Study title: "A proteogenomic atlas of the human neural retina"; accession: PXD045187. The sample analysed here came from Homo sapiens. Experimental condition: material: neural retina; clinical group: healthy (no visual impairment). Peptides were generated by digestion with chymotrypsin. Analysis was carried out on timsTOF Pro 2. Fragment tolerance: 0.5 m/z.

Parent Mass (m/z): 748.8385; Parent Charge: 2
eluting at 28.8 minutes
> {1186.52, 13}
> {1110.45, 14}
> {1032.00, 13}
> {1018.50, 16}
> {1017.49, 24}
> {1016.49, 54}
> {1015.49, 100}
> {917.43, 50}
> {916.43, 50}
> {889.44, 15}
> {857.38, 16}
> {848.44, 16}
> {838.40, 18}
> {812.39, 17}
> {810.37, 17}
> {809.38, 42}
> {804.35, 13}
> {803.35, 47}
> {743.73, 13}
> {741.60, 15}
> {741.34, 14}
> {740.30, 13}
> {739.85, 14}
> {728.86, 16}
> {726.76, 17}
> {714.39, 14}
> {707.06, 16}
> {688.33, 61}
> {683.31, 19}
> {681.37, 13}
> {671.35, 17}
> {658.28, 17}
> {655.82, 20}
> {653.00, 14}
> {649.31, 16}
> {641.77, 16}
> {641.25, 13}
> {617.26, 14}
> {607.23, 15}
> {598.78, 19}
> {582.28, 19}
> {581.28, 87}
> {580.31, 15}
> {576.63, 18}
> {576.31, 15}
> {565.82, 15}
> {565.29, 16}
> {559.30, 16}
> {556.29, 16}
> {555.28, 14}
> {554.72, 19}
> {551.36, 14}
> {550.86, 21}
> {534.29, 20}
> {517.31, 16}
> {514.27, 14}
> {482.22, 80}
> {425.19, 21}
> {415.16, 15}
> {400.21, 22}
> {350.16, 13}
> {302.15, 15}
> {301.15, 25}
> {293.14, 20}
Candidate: SDKDLEDIVGGGEY (prob. 99%)
Mods: none; Chemical formula: C63H97N15O27; Matched intensity: 47%; Backbone bonds with an ion: 7 of 13; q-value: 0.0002; Source protein: CD99 antigen-like protein 2 (CD99L2, Q8TCZ2); Location: 146-159; Order taken from the database: S1-L5, E13-Y14
Interpreted peaks:
1015.49	b9
581.28	y6
482.22	y5
688.33	b6
1016.49	b9 isotope
916.43	b8
803.35	b7
809.38	y8
425.19	y4
293.14	y2-H2O
582.28	y6 isotope
810.37	y8 isotope
671.35	b6-NH3
559.30	b5
739.85	parent-H2O++
804.35	b7 isotope
1186.52	b12
350.16	y3-H2O